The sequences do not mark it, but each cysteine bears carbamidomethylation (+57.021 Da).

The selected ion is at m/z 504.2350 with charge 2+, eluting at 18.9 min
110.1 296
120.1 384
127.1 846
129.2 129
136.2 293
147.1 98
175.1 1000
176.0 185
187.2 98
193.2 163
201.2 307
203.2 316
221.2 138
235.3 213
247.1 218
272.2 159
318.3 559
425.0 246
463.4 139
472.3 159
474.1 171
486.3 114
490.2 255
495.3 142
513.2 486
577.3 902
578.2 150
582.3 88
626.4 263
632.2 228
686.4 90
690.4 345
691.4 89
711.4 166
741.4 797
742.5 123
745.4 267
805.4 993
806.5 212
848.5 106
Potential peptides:
#1 AMDISAM[+15.9949]PR (confident)
Molecular formula: C40H70N12O14S2 | Theoretical neutral mass: 1006.4576 Da | Intensity explained: 44% | Observed mass: 1006.455 Da | Order not shown by the fragments: A1-M2, A6-M7, P8-R9
Peak labels:
y(2)	272.2
y(4)	490.2
y(5)	577.3
y(6)	690.4
y(7)	805.4
b(2)	203.2
b(3)	318.3
y(4)-H2O	472.3
y(1) or a(2)	175.1
prec-H2O²⁺	495.3
y(5) isotope	578.2
y(6) isotope	691.4
y(7) isotope	806.5

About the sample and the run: Species listed for the study: Homo sapiens and Human coronavirus OC43. For digestion, trypsin was used. Fragmentation by HCD; spectra measured on Orbitrap Fusion Lumos. MS2 resolution: low (0.5 m/z tolerance).